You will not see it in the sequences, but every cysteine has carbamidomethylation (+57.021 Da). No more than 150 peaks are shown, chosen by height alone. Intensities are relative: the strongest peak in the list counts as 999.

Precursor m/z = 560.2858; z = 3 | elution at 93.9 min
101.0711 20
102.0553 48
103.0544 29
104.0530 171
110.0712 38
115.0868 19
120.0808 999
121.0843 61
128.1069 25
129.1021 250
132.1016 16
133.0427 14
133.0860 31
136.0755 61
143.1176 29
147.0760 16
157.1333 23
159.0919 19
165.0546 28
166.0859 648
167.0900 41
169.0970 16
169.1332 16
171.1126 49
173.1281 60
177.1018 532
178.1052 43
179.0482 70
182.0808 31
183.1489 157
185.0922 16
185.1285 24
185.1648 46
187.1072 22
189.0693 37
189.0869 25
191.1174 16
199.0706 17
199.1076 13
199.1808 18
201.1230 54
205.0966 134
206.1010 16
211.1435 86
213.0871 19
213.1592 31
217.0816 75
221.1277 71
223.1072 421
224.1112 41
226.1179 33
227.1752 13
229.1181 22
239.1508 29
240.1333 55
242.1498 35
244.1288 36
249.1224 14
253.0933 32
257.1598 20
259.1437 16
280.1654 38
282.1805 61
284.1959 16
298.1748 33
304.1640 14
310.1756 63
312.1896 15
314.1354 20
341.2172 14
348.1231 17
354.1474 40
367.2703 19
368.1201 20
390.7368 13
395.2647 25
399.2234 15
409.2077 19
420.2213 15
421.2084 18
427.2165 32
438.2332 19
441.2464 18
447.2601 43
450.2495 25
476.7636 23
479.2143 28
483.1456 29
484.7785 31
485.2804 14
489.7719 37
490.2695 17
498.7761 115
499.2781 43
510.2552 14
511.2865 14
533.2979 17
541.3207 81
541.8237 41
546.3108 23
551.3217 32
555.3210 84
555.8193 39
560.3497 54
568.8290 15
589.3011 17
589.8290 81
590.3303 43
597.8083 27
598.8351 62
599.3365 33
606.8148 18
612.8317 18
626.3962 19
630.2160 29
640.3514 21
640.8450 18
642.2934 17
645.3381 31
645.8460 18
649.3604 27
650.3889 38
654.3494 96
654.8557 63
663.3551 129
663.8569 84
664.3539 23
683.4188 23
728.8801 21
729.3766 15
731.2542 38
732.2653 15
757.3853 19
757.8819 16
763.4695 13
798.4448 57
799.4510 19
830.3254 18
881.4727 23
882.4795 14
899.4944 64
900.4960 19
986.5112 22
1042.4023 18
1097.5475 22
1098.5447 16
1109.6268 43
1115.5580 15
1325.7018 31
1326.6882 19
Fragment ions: 166.09 (y1) | 223.11 (y2) | 354.15 (y3) | 683.42 (b6) | 798.44 (b7) | 899.49 (b8) | 450.25 (b8^2) | 498.78 (b9^2) | 1109.63 (b10) | 555.32 (b10^2) | 598.84 (b11^2) | 1325.70 (b12) | 663.36 (b12^2) | 728.88 (b13^2) | 757.39 (b14^2) | 205.10 (y2-H2O) | 441.25 (b8-H2O^2) | 489.77 (b9-H2O^2) | 546.31 (b10-H2O^2) | 589.83 (b11-H2O^2) | 654.35 (b12-H2O^2) | 171.11 (TP-CO internal) | 173.13 (IS-CO internal) | 183.15 (PI-CO internal) | 189.07 (MG internal) | 189.09 (DT-CO internal) | 199.07 (DT-H2O internal) | 199.11 (TP internal) | 199.18 (II-CO internal) | 201.12 (IS internal) | 211.14 (PI internal) | 217.08 (DT internal) | 227.18 (II internal) | 229.12 (ID internal) | 244.13 (DK internal) | 280.17 (PIS-H2O internal) | 298.17 (PIS internal) | 312.19 (TPI internal) | 314.14 (DTP internal) | 348.12 (SEM internal) | 399.22 (TPIS internal) | 427.22 (IDTP internal) | 102.06 (immonium E) | 104.05 (immonium M) | 120.08 (immonium F) | 121.08 (immonium F+i) | 167.09 (y1+i) | 206.10 (y2-H2O+i) | 224.11 (y2+i) | 490.27 (b9-H2O^2+i) | 499.28 (b9^2+i) | 555.82 (b10^2+i) | 590.33 (b11-H2O^2+i) | 599.34 (b11^2+i) | 654.86 (b12-H2O^2+i) | 663.86 (b12^2+i) | 664.35 (b12^2+2i) | 729.38 (b13^2+i) | 757.88 (b14^2+i) | 799.45 (b7+i) | 900.50 (b8+i)
Best hit: GDKRIIDTPISEMGF (confidence 99%)
Chemical formula: C73H119N19O24S
Monoisotopic mass: 1677.8396 Da
Matched intensity: 61%
Bonds covered: 9 of 14
Species: Homo sapiens
Neutral mass: 1677.836 Da
Stretches of unproven order: G1-I6

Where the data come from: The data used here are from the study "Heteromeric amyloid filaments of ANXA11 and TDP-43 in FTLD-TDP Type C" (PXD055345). The specimen is from Homo sapiens. Conditions of this sample: material: prefrontal cortex, sarkosyl-insoluble filament extract; clinical group: FTLD-TDP type C; extract: sarkosyl-insoluble, chymotrypsin digest; fraction: 4. Digestion: chymotrypsin. Mass spectrometer: Q Exactive Plus. Fragmentation method: HCD.